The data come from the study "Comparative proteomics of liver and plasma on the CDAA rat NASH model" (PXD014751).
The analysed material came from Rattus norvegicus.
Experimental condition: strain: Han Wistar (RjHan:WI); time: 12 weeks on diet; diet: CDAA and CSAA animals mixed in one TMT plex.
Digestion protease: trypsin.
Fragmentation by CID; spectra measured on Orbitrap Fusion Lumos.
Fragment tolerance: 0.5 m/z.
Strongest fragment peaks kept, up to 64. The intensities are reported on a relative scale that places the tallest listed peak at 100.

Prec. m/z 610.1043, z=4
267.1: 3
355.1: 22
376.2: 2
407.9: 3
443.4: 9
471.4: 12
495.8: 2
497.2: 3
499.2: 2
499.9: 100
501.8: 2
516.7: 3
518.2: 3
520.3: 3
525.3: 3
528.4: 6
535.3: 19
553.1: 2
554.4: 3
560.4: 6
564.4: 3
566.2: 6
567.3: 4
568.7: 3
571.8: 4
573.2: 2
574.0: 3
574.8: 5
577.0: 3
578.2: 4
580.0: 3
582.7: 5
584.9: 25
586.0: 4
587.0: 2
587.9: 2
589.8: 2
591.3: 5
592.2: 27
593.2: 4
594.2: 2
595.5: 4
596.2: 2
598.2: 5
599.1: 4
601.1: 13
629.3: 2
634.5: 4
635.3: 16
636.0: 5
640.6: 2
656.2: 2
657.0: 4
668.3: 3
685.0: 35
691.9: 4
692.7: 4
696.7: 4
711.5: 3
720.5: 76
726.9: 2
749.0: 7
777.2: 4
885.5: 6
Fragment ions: 376.2 y1 +K[TMT6plex], 471.4 y6++, 535.3 y8++ +AG, 584.9 y9++ +V, 554.4 b3 +[TMT6plex]-IPN, 885.5 b6 +IFA, 443.4 b6++, 635.3 b10++, 685.0 b11++ +V, 499.9 y7++ or b7++, 720.5 y12++ or b12++
Candidate sequences:
1. [TMT6plex]-IPNIFAIGDVVAGPM[Oxidation]LAHK[TMT6plex] - 99%
Mods: a TMT 6/10/11-plex tag on the N-terminus, oxidation on M15 and a TMT 6/10/11-plex tag on K19 | Elemental formula: C107[13C]8H187N25[15N]2O28S | Calculated monoisotopic mass: 2436.3969 Da | Intensity explained: 56% | Bond coverage: 6 of 18 | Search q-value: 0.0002 | From protein: Dihydrolipoyl dehydrogenase, mitochondrial (Dld, Q6P6R2) | Residues: 347-365 | Neutral mass: 2436.388 Da | Order taken from the database: I1-N3, I4-A6, I7-V10, A12-G13, P14-H18